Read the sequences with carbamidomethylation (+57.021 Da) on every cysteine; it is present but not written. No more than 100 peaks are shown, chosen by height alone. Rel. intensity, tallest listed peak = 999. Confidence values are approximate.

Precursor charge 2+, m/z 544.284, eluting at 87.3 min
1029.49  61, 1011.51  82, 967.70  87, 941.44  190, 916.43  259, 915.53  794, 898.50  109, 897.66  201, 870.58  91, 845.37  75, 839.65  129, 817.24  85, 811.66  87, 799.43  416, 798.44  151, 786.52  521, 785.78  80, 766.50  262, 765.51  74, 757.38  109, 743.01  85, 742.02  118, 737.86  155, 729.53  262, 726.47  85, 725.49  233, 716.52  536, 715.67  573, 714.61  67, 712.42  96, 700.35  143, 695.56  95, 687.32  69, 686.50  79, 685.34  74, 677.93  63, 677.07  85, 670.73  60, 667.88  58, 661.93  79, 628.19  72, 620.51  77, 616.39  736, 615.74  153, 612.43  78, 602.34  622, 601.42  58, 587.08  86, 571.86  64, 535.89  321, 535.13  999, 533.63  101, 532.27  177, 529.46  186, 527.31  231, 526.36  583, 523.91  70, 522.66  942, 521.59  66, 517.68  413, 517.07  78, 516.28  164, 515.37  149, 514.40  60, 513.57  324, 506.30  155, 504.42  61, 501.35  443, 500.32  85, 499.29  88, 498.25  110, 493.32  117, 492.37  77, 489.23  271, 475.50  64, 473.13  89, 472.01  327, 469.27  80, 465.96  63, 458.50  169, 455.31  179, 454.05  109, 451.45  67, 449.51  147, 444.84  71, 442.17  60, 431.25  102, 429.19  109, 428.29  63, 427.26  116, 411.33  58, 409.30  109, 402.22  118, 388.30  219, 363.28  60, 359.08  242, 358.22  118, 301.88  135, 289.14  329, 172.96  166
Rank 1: [Carbamyl]-EEGLDIVAAK - 90%
PTMs: carbamylation on the N-terminus
Bonds covered: 9 of 9
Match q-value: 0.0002
Taxon: Bacillus subtilis
Precursor neutral mass: 1086.553 Da
Ions assigned: p-H2O++ at 535.13 | y9+ at 915.53 | y6+ at 616.39 | y8+ at 786.52 | y5+ at 501.35 | b7+ at 799.43 | y3+ at 289.14 | y7+ at 729.53 | y9+ isotope at 916.43 | b3+ at 359.08 | y4+ at 388.30 | b9+ at 941.44 | y9++ at 458.50 | b1+ at 172.96 | b6+ at 700.35 | y7-NH3+ at 712.42 | b8+ at 870.58

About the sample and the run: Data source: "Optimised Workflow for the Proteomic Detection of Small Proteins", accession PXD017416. Taxonomy: Bacillus subtilis subsp. subtilis str. 168. Conditions of this sample: strain: 168 trp+; material: cells; extract: Lys-C digest; method: LTQ Orbitrap Elite, CID. The method of fragmentation was CID. The fragment scans are low resolution (about ±0.5 m/z).